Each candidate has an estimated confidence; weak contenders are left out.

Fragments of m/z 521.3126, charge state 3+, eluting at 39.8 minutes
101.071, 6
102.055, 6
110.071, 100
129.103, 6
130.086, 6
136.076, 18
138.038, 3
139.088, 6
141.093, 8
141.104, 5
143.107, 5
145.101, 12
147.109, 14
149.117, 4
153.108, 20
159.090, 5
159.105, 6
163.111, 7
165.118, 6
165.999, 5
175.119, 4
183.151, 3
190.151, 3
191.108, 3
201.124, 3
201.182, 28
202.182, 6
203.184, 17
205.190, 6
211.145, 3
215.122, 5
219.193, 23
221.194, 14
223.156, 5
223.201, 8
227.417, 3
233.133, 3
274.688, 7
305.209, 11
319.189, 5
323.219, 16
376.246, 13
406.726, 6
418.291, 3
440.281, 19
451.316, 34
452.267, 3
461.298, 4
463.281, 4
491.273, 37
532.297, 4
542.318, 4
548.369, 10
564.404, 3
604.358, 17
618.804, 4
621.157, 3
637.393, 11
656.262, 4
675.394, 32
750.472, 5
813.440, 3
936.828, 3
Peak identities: 451.316 [y1+ +K[iTRAQ8plex]]; 637.393 [y2+ +W]; 750.472 [y3+ +I]; 376.246 [b1+ +[iTRAQ8plex]-A]; 491.273 [b2+ +D]; 604.358 [b3+ +I]; 675.394 [b4+ +A]; 406.726 [b5++ +H]; 463.281 [a2+]; 110.071 [imm(H)]; 159.090 [imm(W)]; 305.209 [intact tag]
Suggested sequence: [iTRAQ8plex]-ADIAHIWK[iTRAQ8plex]
Assignment confidence: very high, 99%
Not ruled out: -
Calculated mass: 1560.9238 Da
Explained intensity: 43%
Backbone bonds with an ion: 7 of 7
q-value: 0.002
Measured neutral mass: 1560.916 Da
Stretches of unproven order: none

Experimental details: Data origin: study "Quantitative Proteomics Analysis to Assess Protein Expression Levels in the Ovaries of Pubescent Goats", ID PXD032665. The biological material was derived from Capra hircus. Recorded for this sample: strain: Anhui white goat; material: ovary; itraq mix: prepubertal and pubertal ovaries. Enzyme used for proteolysis: trypsin. These spectra were measured on Q Exactive HF.